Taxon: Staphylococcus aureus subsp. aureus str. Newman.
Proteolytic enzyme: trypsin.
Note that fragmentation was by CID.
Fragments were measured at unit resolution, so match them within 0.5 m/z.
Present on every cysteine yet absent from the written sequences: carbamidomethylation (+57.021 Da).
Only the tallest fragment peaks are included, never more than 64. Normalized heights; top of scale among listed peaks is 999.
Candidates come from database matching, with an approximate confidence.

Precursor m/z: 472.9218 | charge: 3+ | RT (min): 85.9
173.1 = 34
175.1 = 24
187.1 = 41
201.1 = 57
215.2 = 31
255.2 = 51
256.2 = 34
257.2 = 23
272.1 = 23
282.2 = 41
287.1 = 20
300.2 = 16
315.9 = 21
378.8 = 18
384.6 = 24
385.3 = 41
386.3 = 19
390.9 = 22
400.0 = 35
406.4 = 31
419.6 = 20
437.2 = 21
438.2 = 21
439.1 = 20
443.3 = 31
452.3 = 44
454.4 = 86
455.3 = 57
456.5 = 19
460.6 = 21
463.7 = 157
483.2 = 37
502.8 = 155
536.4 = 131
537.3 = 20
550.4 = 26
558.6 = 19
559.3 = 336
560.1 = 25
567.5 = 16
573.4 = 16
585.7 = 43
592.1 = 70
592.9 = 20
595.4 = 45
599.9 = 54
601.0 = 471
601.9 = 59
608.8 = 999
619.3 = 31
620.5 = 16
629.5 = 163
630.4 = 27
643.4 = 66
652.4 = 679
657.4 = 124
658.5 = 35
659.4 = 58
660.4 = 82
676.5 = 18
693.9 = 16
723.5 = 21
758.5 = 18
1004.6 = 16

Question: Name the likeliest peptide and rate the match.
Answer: ISVITFHSLEDR
Confidence: 0.99

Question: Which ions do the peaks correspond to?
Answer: 175.1: y1, 619.3: y5, 452.3: y7++, 502.8: y8++, 559.3: y9++, 608.8: y10++, 652.4: y11++, 201.1: b2, 282.2: b3-H2O, 173.1: a2

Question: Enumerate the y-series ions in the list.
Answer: y1, y5, y7, y8, y9, y10 and y11.

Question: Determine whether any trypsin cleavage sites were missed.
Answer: None present.

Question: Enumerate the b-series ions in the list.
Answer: b2.

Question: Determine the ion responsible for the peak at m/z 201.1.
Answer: m/z 201.1, ion b2, the first 2 residues (IS), charge 1+.